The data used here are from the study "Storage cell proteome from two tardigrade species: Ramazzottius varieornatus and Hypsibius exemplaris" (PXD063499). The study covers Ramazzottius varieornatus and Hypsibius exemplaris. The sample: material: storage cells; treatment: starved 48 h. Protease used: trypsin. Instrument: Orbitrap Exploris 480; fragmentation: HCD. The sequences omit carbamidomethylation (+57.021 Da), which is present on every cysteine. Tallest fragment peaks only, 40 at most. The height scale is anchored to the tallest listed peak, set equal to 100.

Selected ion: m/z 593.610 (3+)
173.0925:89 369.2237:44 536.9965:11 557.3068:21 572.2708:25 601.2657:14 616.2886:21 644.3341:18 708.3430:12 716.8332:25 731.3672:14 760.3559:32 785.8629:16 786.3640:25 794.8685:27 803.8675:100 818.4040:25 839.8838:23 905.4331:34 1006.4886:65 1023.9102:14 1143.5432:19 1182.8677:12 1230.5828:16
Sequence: TASSTTSHTSSSSSTPPR
Assignment confidence: very high, 99%
Modified residues: none
Cleavages seen: 12 of 17
Protein match: Tardigrade-unique protein with predicted mitochondria targeting peptide 2 (ATPM2, A0A0E4AW71)
Position in protein: 57-74
Observed mass: 1777.808 Da
Marked peaks:
369.2237 y3
557.3068 y5
644.3341 y6
731.3672 y7
818.4040 y8
905.4331 y9
1006.4886 y10
1143.5432 y11
572.2708 y11++
1230.5828 y12
716.8332 y14++
760.3559 y15++
803.8675 y16++
173.0925 b2
794.8685 y16-H2O++